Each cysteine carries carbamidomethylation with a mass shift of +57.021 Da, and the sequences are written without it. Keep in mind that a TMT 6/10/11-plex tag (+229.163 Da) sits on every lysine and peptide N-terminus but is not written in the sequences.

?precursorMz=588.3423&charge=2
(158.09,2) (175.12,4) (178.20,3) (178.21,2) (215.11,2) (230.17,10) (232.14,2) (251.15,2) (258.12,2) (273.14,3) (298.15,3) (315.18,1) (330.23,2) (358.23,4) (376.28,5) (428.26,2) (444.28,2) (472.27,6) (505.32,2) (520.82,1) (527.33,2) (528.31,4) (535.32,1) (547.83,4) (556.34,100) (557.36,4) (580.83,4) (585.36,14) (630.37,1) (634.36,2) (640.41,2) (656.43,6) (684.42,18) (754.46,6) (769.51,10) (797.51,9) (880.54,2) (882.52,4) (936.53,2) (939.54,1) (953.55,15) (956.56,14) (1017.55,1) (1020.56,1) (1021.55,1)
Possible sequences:
1. QNLVIM(ox)GR (99%)
PTMs: oxidation on M6
Elemental formula: C47[13C]4H91N14[15N]O14S
Monoisotopic mass: 1174.6695 Da
Error: +0.4 ppm
Explained intensity: 73%
Bonds covered: 7 of 7
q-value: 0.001
From protein: Dihydrofolate reductase (Dhfr, P00375)
Location: 48-55
Organism: Mus musculus
Stretches of unproven order: none
Peaks accounted for: 158.09 (y1-NH3+), 175.12 (y1+), 215.11 (y2-NH3+), 230.17 (whole tag), 232.14 (y2+), 315.18 (y3-CH4SO+), 330.23 (a1+), 358.23 (b1+), 428.26 (y4-CH4SO+), 444.28 (a2+), 472.27 (b2+), 527.33 (y5-CH4SO+), 556.34 (parent-CH4SO++), 557.36 (a3+), 585.36 (b3+), 640.41 (y6-CH4SO+), 656.43 (a4+), 684.42 (b4+), 754.46 (y7-CH4SO+), 769.51 (a5+), 797.51 (b5+), 880.54 (b6-CH4SO+)

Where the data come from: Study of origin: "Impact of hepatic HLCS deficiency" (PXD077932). Species of origin: Mus musculus. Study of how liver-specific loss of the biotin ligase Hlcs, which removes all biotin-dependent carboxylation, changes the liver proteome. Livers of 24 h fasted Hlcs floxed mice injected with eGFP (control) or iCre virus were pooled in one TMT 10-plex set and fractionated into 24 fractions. Sample conditions: run type: fraction series; material: liver; genotype: Hlcs floxed; time: 24 h fasted; tmt mix: eGFP-injected control and iCre-injected Hlcs liver knockout; fraction: 13. Digestion was done with trypsin. Acquisition: HCD on Orbitrap Fusion Lumos.